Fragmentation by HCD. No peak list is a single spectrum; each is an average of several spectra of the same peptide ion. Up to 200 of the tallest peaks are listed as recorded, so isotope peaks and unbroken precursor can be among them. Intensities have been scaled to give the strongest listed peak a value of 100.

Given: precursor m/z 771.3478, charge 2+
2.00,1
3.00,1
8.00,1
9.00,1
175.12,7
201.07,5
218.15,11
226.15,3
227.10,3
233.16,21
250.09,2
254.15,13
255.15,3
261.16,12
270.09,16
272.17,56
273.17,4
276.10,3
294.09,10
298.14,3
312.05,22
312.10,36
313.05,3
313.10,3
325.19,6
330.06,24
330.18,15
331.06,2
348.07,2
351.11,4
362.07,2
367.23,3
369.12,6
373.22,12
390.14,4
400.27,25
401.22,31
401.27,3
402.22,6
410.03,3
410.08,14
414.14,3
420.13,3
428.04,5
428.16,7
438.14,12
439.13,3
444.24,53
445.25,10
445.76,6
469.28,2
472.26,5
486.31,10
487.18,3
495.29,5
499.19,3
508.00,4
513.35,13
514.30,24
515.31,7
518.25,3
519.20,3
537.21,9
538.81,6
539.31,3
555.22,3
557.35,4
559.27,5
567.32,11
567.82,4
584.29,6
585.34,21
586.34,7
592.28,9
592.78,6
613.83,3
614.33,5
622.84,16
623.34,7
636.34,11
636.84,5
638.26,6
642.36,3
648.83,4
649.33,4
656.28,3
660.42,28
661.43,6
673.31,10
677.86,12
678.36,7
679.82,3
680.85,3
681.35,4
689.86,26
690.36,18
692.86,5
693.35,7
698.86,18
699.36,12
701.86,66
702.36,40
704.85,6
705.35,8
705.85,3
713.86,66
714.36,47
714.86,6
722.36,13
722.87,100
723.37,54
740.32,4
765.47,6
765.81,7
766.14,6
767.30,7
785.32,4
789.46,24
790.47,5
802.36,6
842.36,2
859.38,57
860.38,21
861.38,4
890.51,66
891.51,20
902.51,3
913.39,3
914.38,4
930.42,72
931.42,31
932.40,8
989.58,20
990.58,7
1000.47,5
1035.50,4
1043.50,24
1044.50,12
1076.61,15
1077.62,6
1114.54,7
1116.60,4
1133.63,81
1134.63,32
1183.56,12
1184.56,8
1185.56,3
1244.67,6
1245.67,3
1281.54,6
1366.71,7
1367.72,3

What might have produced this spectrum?
FLS[Phospho]ALAGENDPEAK
Confidence in the match: very high

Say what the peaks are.
930.42 y9
859.38 y8
444.24 y4
401.22 b4-H3PO4
931.42 y9 iso1
514.30 b5-H3PO4
1043.50 y10
233.16 a2
860.38 y8 iso1
585.34 b6-H3PO4
330.18 b3-H3PO4
722.36 p-H3PO4++
1183.56 y12-H3PO4
261.16 b2
1044.50 y10 iso1
218.15 y2
445.25 y4 iso1
673.31 y6
592.28 y12-H3PO4++
1184.56 y12-H3PO4 iso1
428.16 b3
1114.54 y11
515.31 b5-H3PO4 iso1
586.34 b6-H3PO4 iso1
402.22 b4-H3PO4 iso1
592.78 y12-H3PO4++ iso1
802.36 y7
1281.54 y12
1000.47 b10-H3PO4
559.27 y5
861.38 y8 iso2
648.83 y13-H3PO4++
649.33 y13-H3PO4++ iso1
642.36 b7-H3PO4
298.14 int. PEA
913.39 y9-NH3
499.19 b4
1185.56 y12-H3PO4 iso2

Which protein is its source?
GMP synthase [glutamine-hydrolyzing] (guaA, P04079), residues 294 to 307.